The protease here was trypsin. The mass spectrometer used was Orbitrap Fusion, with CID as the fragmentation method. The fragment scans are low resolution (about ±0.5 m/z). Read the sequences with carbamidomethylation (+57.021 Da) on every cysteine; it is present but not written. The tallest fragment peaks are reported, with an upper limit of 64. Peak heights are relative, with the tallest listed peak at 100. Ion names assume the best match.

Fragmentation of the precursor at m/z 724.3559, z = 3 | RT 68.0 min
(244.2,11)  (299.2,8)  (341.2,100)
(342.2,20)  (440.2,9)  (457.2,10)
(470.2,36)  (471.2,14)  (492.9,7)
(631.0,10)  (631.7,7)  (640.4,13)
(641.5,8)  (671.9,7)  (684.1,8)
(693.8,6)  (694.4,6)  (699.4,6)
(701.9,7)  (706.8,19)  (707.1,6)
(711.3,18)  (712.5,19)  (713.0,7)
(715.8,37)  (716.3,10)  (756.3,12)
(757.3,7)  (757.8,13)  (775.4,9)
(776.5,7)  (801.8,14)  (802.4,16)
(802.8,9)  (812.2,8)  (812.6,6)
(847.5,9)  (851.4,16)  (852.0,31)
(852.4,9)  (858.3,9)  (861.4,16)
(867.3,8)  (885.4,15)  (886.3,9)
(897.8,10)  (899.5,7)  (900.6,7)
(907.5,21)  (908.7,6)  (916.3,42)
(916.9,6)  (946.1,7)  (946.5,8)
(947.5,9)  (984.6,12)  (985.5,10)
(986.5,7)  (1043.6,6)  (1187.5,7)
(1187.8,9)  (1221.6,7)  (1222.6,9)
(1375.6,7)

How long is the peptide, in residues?
23 residues.

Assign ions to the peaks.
{"244.2": "y2", "341.2": "y3", "470.2": "y4", "640.4": "y6", "711.3": "y7", "812.6": "y8", "1043.6": "y11", "1187.5": "y13", "858.3": "y18++", "299.2": "b3", "457.2": "b5", "756.3": "b8", "885.4": "b9", "984.6": "b10", "801.8": "b18++", "851.4": "b19++", "916.3": "b20++", "694.4": "y7-NH3", "699.4": "y15-H2O++", "440.2": "b5-NH3", "471.2": "y4 13C", "886.3": "b9 13C"}

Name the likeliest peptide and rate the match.
* QAVGTPAMEVSGGSSTAAVEPPK [99%]

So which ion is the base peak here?
m/z 341.2 is due to y3, that is, the last 3 residues (PPK), charge 1+.